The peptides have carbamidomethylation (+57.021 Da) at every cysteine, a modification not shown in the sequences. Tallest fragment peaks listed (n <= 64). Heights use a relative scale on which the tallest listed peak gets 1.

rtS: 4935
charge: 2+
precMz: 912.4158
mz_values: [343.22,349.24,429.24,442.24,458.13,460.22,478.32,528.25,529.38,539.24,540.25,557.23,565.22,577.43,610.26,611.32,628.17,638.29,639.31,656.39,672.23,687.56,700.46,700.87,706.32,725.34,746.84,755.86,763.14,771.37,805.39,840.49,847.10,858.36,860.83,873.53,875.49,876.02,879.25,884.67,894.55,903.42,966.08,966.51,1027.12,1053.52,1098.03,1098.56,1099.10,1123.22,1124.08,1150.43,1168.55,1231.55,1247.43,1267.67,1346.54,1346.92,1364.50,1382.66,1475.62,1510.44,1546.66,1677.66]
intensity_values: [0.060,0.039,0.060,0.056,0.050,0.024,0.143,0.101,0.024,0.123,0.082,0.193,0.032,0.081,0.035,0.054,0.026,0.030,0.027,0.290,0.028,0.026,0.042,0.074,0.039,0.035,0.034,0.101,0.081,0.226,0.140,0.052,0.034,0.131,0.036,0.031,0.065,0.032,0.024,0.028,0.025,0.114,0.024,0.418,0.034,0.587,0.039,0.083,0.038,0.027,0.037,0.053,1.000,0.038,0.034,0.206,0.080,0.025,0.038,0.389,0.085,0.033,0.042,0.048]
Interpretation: VDVQDVDSPYEVEAMK, probability 99%
PTMs: none; Chemical formula: C78H122N18O30S; Calculated monoisotopic mass: 1822.8295 Da; Mass error: -6.8 ppm; Intensity explained: 76%; Backbone bonds with an ion: 13 of 15; Order not fixed by the main ion series: V1-D2, P9-Y10
Matched peaks: 1168.55: y10; 1053.52: y9; 966.51: y8; 1382.66: y12; 656.39: b6; 771.37: b7; 1267.67: y11; 557.23: b5; 478.32: y4; 805.39: y14++; 858.36: b8; 539.24: b5-H2O; 903.42: parent-H2O++; 755.86: y13++; 1475.62: b13; 577.43: y5; 1346.54: b12; 442.24: b4; 1150.43: y10-H2O; 840.49: b8-H2O; 1677.66: b15; 1546.66: b14; 349.24: y3; 706.32: y6; 1364.50: y12-H2O; 1247.43: b11; 638.29: b6-H2O; 460.22: y4-H2O

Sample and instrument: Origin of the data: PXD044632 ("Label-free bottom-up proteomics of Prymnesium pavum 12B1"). Species sampled: Prymnesium parvum. Conditions of this sample: strain: 12B1; material: lyophilized cell pellet; extract: tryptic peptides (urea/SDS lysate). The enzyme used for digestion was trypsin. Fragmentation was carried out by CID, with Orbitrap Fusion as the instrument. MS2 resolution: low (0.5 m/z tolerance).